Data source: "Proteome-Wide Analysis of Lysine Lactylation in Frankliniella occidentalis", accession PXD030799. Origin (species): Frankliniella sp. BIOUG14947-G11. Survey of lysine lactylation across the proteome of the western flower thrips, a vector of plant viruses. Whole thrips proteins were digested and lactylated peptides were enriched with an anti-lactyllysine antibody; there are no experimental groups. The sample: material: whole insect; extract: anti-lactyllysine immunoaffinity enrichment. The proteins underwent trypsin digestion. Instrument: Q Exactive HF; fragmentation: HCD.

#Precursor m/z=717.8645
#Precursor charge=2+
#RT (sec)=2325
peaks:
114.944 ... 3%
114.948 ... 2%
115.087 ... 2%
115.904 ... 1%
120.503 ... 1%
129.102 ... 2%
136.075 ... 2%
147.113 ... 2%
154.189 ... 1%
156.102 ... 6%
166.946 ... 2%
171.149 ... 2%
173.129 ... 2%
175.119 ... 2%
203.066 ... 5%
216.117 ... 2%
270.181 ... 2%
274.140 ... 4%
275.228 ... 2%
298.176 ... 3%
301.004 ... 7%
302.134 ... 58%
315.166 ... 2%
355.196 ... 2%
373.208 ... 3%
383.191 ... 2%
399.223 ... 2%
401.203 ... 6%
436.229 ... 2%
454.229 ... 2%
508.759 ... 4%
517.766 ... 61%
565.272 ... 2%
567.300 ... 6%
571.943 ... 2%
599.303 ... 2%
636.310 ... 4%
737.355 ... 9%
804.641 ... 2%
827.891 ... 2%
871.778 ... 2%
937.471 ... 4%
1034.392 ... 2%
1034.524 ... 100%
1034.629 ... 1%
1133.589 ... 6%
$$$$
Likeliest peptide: SDVVPK(lac)TAENFR
Estimated probability: 90%
Not ruled out: none
Modified residues: lactylation on K6 | Chemical formula: C62H99N17O22 | Theoretical neutral mass: 1433.7151 Da | Intensity explained: 84% | Bonds covered: 9 of 11 | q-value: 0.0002 | Precursor neutral mass: 1433.714 Da
Fragment matches: 175.119 y1, 203.066 b2, 270.181 internal PK(lac)-CO, 274.140 a3, 298.176 internal PK(lac), 302.134 b3, 373.208 a4, 383.191 b4-H2O, 399.223 internal PK(lac)T, 401.203 b4, 436.229 y3, 508.759 y8-H2O^2, 517.766 y8^2, 565.272 y4, 567.300 y9^2, 599.303 internal PK(lac)TAE, 636.310 y5, 737.355 y6, 937.471 y7, 1034.524 y8, 1133.589 y9